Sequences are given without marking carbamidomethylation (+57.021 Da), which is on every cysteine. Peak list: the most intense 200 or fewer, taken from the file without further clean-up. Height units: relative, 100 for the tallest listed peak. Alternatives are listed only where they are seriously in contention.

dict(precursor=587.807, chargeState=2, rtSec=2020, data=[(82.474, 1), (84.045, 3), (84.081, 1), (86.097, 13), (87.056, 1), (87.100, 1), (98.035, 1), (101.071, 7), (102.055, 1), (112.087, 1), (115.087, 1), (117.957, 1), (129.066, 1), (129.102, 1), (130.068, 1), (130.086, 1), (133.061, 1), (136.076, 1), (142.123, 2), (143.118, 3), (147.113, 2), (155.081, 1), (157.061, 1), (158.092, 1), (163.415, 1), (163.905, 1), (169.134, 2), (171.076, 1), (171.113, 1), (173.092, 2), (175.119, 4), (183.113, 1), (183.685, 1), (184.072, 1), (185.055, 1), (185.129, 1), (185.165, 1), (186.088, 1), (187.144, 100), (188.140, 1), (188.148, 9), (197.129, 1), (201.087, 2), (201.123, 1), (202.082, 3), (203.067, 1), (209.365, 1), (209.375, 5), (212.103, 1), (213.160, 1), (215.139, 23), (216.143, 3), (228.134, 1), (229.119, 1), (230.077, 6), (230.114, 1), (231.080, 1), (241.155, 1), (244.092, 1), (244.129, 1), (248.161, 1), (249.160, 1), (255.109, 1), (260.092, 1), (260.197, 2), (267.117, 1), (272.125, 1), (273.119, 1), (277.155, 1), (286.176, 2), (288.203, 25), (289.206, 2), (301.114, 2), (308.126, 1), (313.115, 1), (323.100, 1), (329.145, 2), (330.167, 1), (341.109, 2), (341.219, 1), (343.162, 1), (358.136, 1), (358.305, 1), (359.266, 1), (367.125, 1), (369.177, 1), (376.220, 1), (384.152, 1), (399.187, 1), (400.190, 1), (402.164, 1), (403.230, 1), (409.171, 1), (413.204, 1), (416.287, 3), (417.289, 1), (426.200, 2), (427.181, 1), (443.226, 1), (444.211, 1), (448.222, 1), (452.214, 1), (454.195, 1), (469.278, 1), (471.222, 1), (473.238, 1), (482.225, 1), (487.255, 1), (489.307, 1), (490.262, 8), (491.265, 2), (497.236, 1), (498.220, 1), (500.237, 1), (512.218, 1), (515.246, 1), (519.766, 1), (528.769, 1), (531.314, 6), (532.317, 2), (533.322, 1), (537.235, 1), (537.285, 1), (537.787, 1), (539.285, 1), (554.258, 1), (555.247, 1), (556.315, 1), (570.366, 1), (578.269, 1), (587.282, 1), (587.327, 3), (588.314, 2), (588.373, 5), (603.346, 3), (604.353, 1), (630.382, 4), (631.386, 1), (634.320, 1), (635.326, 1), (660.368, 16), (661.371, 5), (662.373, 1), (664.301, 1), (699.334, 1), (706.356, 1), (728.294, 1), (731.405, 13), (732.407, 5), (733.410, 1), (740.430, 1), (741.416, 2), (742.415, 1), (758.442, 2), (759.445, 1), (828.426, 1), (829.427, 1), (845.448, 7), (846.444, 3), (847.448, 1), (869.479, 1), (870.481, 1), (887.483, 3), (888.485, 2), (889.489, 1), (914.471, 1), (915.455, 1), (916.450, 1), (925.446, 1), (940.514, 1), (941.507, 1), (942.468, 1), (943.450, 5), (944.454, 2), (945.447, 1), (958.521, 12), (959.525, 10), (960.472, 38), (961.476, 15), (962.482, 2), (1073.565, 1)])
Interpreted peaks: 175.119 -> y1, 288.203 -> y2, 403.230 -> y3, 490.262 -> y4, 603.346 -> y5, 660.368 -> y6, 731.405 -> y7, 845.448 -> y8, 960.472 -> y9, 1073.565 -> y10, 537.285 -> y10++, 215.139 -> b2, 330.167 -> b3, 444.211 -> b4, 515.246 -> b5, 158.092 -> y1-NH3, 473.238 -> y4-NH3, 828.426 -> y8-NH3, 942.468 -> y9-H2O, 943.450 -> y9-NH3, 528.769 -> y10-NH3++, 197.129 -> b2-H2O, 426.200 -> b4-H2O, 427.181 -> b4-NH3, 497.236 -> b5-H2O, 498.220 -> b5-NH3, 554.258 -> b6-H2O, 187.144 -> a2, 487.255 -> a5, 101.071 -> internal-AG-CO, 129.066 -> internal-AG, 143.118 -> internal-GI-CO, 171.113 -> internal-GI, 183.113 -> internal-IS-H2O, 185.055 -> internal-SD-H2O, 186.088 -> internal-NA, 201.123 -> internal-IS, 202.082 -> internal-N(+0.98)N-CO, 203.067 -> internal-SD, 229.119 -> internal-LN(+0.98), 230.077 -> internal-N(+0.98)N, 301.114 -> internal-N(+0.98)NA, 343.162 -> internal-LN(+0.98)N, 358.136 -> internal-N(+0.98)NAG, 86.097 -> L/I immonium, 87.056 -> N immonium, 112.087 -> R-NH3 immonium, 87.100 -> L/I immonium 13C, 188.148 -> a2 13C, 216.143 -> b2 13C, 231.080 -> internal-N(+0.98)N 13C, 289.206 -> y2 13C, 491.265 -> y4 13C, 537.787 -> y10++ 13C, 604.353 -> y5 13C, 661.371 -> y6 13C, 662.373 -> y6 13C2, 732.407 -> y7 13C, 733.410 -> y7 13C2, 829.427 -> y8-NH3 13C, 846.444 -> y8 13C, 847.448 -> y8 13C2, 944.454 -> y9-NH3 13C, 961.476 -> y9 13C, 962.482 -> y9 13C2
Plausible peptides:
* TLN(+0.98)NAGISDIR: high
PTMs: deamidation on N3; Share of listed intensity explained: 74%; Bonds covered: 10 of 10; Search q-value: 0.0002; Protein: Small ribosomal subunit protein uS3 (rpsC, P73314); Species: Synechocystis sp.; Observed mass: 1173.599 Da; Order taken from the database: none

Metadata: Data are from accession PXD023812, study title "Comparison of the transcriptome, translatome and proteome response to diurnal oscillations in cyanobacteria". Biological source: Synechocystis sp. PCC 6803 substr. GT-I. Sample conditions: strain: PCC 6803 substrain GT-I; material: cells; medium: BG-11; setting: turbidostat photobioreactor, artificial day-night light regime, 7% CO2. The digesting enzyme was trypsin. Precursors were fragmented using HCD; instrument: Q Exactive HF.